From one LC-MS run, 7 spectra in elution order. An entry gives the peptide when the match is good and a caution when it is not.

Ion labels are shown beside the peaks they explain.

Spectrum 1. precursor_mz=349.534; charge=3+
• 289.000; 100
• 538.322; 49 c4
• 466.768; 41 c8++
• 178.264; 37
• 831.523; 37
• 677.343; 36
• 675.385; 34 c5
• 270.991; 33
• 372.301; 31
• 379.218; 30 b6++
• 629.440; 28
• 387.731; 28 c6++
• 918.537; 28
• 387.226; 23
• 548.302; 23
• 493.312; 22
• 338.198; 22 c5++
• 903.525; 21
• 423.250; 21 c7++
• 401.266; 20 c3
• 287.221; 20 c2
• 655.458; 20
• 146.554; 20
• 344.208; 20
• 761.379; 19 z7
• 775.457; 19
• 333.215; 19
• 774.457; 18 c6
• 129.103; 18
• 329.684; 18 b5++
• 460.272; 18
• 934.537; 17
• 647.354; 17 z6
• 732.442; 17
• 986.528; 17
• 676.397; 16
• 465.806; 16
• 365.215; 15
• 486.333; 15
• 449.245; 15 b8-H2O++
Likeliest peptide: IRNHHVASL (almost certain)
Cleavages seen: 7 of 8
Protein's organism: Homo sapiens

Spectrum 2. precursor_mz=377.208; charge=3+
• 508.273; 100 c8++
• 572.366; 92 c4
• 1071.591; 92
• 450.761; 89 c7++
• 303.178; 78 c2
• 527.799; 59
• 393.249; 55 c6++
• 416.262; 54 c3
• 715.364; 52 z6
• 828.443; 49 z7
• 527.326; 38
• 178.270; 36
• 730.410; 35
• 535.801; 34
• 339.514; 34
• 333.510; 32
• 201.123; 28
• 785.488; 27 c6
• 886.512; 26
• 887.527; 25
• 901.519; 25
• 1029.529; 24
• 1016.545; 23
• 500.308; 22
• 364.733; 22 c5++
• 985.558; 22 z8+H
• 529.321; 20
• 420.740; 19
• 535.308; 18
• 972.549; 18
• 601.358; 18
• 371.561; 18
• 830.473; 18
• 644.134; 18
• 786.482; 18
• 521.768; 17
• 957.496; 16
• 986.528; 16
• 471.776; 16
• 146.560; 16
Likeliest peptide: ERIRRGDDL (highly likely); else ERLRRGDDL (less likely)
Cleavages seen: 7 of 8

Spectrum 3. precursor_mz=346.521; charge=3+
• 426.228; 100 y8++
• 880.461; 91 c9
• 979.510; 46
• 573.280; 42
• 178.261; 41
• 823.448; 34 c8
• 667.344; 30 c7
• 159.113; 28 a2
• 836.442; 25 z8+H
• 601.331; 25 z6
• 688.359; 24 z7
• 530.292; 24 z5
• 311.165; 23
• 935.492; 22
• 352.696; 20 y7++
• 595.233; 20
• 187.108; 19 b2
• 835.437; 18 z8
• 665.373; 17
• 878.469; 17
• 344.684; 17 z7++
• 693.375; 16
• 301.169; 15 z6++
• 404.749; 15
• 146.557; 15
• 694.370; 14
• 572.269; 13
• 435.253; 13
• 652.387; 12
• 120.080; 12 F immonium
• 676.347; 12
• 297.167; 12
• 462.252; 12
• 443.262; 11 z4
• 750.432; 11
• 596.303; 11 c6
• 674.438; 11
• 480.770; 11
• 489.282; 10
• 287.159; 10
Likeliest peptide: SVFSASARGR (almost certain)
Cleavages seen: 8 of 9
Protein's organism: Homo sapiens

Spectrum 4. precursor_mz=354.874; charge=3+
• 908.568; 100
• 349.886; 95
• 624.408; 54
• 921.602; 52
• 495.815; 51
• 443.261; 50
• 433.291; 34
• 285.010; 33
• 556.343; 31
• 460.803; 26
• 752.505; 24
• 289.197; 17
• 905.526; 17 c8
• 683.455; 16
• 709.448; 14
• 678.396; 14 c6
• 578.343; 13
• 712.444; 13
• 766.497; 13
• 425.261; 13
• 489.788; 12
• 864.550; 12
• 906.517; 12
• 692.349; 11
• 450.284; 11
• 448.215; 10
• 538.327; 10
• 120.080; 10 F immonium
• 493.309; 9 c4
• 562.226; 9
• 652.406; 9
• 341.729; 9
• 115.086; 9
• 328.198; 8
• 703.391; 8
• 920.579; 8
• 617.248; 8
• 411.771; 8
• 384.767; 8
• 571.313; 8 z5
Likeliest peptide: FTVKNAQVR (more likely than not)

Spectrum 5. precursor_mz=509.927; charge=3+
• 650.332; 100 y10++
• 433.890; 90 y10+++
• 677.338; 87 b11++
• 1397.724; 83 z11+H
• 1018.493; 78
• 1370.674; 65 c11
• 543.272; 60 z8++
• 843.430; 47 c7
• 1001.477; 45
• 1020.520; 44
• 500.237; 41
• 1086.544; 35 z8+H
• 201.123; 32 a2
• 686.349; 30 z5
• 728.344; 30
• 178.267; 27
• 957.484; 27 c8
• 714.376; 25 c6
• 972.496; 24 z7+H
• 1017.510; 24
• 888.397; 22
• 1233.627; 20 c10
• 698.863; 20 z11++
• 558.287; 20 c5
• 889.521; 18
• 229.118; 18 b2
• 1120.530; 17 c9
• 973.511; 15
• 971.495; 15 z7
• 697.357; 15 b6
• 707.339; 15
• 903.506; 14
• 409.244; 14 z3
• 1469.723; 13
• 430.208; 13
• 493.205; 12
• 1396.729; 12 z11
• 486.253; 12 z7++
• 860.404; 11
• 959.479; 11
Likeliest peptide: DLPTNRENYIHR (almost certain)
Cleavages seen: 10 of 11

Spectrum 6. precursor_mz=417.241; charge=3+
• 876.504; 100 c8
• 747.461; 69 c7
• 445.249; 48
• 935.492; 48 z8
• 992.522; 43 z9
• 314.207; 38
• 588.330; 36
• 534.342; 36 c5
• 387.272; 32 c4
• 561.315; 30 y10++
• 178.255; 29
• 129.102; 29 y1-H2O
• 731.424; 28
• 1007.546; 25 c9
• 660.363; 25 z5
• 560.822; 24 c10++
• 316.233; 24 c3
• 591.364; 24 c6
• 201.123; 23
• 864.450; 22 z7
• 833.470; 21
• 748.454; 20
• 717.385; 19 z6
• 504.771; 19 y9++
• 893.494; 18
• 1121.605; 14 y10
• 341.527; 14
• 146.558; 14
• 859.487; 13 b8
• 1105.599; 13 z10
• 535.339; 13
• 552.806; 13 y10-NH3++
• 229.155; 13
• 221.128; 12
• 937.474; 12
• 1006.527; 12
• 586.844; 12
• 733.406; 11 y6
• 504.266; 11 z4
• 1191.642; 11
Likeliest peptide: KIGAFGREMLK (almost certain)
Cleavages seen: 10 of 10
Protein's organism: Homo sapiens

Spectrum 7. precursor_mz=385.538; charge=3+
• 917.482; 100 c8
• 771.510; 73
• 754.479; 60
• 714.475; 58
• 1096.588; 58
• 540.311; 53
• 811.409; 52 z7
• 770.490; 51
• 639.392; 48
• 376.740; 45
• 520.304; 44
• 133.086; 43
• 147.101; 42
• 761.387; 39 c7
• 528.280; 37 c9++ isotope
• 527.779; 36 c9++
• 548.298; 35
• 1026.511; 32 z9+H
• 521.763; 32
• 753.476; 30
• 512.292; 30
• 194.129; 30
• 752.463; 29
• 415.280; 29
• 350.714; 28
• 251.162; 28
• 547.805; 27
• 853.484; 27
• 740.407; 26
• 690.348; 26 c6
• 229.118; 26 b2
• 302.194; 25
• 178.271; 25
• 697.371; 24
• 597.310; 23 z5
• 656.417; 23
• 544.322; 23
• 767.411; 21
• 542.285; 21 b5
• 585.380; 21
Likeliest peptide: IDVDVMARHV (almost certain)
Cleavages seen: 7 of 9
Protein's organism: Homo sapiens

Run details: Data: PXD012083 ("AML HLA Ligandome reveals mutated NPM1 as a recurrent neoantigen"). Sample origin: Homo sapiens. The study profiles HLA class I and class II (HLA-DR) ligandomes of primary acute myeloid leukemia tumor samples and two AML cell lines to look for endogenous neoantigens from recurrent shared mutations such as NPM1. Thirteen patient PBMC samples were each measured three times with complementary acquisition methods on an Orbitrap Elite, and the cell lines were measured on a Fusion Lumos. Sample conditions: clinical group: acute myeloid leukemia; extract: HLA-bound peptides (immunoprecipitation). The workflow contained no protease digestion step. Dissociation method: EThcD.